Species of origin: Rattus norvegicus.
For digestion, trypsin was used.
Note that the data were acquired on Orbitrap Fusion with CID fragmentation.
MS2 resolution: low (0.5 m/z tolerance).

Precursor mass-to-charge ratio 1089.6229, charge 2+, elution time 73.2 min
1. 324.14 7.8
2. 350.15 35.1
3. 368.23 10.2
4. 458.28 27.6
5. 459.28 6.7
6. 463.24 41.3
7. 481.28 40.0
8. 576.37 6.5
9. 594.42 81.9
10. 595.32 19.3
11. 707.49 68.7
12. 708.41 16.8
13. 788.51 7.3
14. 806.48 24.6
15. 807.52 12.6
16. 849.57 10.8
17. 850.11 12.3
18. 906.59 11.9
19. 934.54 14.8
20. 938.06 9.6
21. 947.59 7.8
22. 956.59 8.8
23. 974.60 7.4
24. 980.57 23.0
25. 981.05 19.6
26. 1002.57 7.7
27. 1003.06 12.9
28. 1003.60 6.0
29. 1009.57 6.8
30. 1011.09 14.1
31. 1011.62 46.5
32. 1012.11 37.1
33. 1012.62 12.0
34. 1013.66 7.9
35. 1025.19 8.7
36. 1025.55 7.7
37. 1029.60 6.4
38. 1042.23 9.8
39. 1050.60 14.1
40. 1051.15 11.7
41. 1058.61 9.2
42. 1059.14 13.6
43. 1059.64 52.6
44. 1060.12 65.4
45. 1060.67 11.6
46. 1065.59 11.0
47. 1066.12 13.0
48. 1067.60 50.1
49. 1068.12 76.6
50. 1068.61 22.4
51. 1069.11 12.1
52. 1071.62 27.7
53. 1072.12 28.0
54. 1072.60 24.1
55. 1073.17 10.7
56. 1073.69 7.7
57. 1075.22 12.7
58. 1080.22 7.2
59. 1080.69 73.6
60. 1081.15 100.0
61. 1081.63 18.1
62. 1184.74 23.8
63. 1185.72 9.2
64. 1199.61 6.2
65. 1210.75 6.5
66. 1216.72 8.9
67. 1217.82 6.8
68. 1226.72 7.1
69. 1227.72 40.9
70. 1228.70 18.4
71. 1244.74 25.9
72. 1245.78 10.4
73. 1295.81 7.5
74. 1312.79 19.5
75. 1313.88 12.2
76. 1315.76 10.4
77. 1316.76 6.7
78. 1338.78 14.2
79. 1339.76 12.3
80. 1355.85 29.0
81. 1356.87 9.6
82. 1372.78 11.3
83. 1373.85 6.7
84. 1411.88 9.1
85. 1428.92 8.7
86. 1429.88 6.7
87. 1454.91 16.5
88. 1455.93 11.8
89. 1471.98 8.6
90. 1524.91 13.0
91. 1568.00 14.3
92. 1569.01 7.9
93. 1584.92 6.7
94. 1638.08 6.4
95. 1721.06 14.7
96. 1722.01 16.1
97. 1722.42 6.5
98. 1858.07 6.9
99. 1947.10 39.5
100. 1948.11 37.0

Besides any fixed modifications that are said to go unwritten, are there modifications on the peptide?
Yes: acetylation on the N-terminus and an iTRAQ 8-plex tag on K11.

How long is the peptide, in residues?
Length: 16 residues.

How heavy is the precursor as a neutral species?
Multiplying (m/z − 1.00728) by 2 gives a neutral mass of 2177.231 Da.

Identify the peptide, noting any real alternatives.
#1 [+42.0106]-SHTILLVQPTK[+304.2054]RPEGR	0.99

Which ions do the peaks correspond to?
m/z 458.28: y4
m/z 1244.74: y8
m/z 1372.78: y9
m/z 1471.98: y10
m/z 1584.92: y11
m/z 849.57: y12++
m/z 956.59: y14++
m/z 1025.19: y15++
m/z 368.23: b3
m/z 481.28: b4
m/z 594.42: b5
m/z 707.49: b6
m/z 806.48: b7
m/z 934.54: b8
m/z 1721.06: b12
m/z 1947.10: b14
m/z 1002.57: b15++
m/z 1029.60: y6-NH3
m/z 1226.72: y8-H2O
m/z 1227.72: y8-NH3
m/z 1355.85: y9-NH3
m/z 1454.91: y10-NH3
m/z 1568.00: y11-NH3
m/z 947.59: y14-H2O++
m/z 350.15: b3-H2O
m/z 463.24: b4-H2O
m/z 576.37: b5-H2O
m/z 788.51: b7-H2O
m/z 1080.69: precursor-H2O++
m/z 459.28: y4 iso1
m/z 595.32: b5 iso1
m/z 708.41: b6 iso1
m/z 807.52: b7 iso1
m/z 1228.70: y8-NH3 iso1
m/z 1245.78: y8 iso1
m/z 1356.87: y9-NH3 iso1
m/z 1373.85: y9 iso1
m/z 1455.93: y10-NH3 iso1
m/z 1569.01: y11-NH3 iso1
m/z 1722.01: b12 iso1
m/z 1948.11: b14 iso1

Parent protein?
Enhancer of rudimentary homolog (Erh, A0A8I6GLN9), residues 21 to 36.

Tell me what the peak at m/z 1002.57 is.
What appears at m/z 1002.57 is b15++, namely the first 15 residues (SHTILLVQPTKRPEG), charge 2+.